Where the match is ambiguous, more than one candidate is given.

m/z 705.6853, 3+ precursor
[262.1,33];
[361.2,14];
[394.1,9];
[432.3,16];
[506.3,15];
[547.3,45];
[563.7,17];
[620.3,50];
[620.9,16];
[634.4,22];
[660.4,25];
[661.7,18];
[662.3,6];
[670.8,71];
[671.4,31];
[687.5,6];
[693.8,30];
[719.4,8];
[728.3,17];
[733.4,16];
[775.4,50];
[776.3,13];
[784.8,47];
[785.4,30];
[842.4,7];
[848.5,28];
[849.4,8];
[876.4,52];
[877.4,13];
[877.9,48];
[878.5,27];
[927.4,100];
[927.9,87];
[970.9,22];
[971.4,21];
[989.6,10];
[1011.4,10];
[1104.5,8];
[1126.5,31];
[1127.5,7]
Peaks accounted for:
262.1: y2 +SR
361.2: y3 +V
432.3: y4 +A
547.3: y5 +D
660.4: y6 +I
775.4: y7 +D
876.4: y8 +T
989.6: y9 +L
1104.5: y10 +D
733.4: b4
848.5: b5 +D
1011.4: b6 +Y
506.3: b6^2
1126.5: b7 +D
620.3: b8^2 +L
670.8: b9^2 +T
728.3: b10^2 +D
784.8: b11^2 +I
842.4: b12^2 +D
877.9: b13^2 +A
927.4: b14^2 +V
970.9: b15^2 +S
719.4: b10-H2O^2
634.4: b3 or y11^2
776.3: y7 iso1
849.4: b5 iso1
877.4: y8 iso1
1127.5: b7 iso1
Candidates, best first:
- [TMTpro]-EAEVDYDLTDIDAVSR (prob. 99%)
Formula: C84[13C]7H144N20[15N]2O35
Bond coverage: 12 of 15
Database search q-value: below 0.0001
Protein match: Dihydroxy-acid dehydratase (ilvD, A0A291QDH3)
Protein's organism: Streptomyces formicae
Precursor neutral mass: 2114.034 Da

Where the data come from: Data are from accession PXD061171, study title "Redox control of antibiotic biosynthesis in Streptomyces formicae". This sample is of Streptomyces formicae origin. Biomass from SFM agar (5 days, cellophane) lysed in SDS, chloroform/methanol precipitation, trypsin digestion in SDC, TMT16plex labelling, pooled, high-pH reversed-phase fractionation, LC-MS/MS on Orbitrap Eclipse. Recorded for this sample: material: whole-cell biomass; medium: SFM agar; time: 5 days growth. The protease here was trypsin. Peptides were fragmented with CID and the spectra were recorded on Orbitrap Eclipse. Fragment tolerance: 0.5 m/z.